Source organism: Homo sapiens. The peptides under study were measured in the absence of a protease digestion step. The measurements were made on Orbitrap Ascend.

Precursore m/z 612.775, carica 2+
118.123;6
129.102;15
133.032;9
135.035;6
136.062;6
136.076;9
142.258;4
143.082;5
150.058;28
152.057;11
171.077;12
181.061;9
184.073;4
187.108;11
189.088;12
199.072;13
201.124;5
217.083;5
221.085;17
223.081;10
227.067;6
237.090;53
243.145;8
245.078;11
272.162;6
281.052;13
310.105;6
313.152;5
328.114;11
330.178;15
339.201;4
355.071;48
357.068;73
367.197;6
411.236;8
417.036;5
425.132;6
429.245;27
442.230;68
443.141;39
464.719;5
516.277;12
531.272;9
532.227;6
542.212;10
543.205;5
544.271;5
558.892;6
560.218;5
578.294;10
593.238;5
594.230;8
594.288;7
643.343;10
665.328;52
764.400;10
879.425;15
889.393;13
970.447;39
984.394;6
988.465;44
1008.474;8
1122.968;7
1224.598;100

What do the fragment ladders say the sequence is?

The precursor ion (m/z 612.775, charge 2+) has a neutral mass of 1223.535 Da.

y series read C-terminus first; origin at water plus a proton (19.018):
y1 150.058: +131.040 = M
y2 237.090: +87.032 = S
y 578.294: +341.204 = unidentified residues
y 665.328: +87.034 = S
y 764.400: +99.072 = V
y 879.425: +115.025 = D
y 1008.474: +129.049 = E
Delta mass, final y ion to intact peptide (MH+): 216.07 = perhaps D + T, or E + S (order unknown)

b series, read from the N-terminus, beginning at a proton (1.007):
b2 217.083: +216.076 = perhaps C + L/I, or D + T, or E + S (order unknown)
b 560.218: +343.135 = unidentified residues
b 889.393: +329.175 = unidentified residues
b 988.465: +99.072 = V
What remains between the final b ion and the whole peptide (MH+, less water)? 218.07 = perhaps A + M(+15.99), or M + S (order unknown)

b 889.393 plus y 578.294 differs from the neutral mass plus two protons by 242.14 = perhaps E + L/I, or K + N (order unknown)

Partial sequence: [216.076 Da]EDVS[242.14 Da]VSM.

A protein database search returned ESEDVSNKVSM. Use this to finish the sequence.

- ES: calculated 216.075, observed 216.076
- NK: calculated 242.138, observed 242.14
The whole peptide comes to 1223.534 Da, against 1223.535 measured.

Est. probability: 98%
Explained peaks: 237.090 = y2+, 665.328 = y6+, 988.465 = b9+, 443.141 = b4-H2O+, 970.447 = b9-H2O+, 150.058 = y1+, 429.245 = int VSNK, 330.178 = int SNK, 879.425 = y8+, 199.072 = b2-H2O+, 889.393 = b8+, 189.088 = a2+, 328.114 = b3-H2O+, 542.212 = b5-H2O+, 764.400 = y7+, 578.294 = y5+, 1008.474 = y9+, 532.227 = a5+, 560.218 = b5+, 217.083 = b2+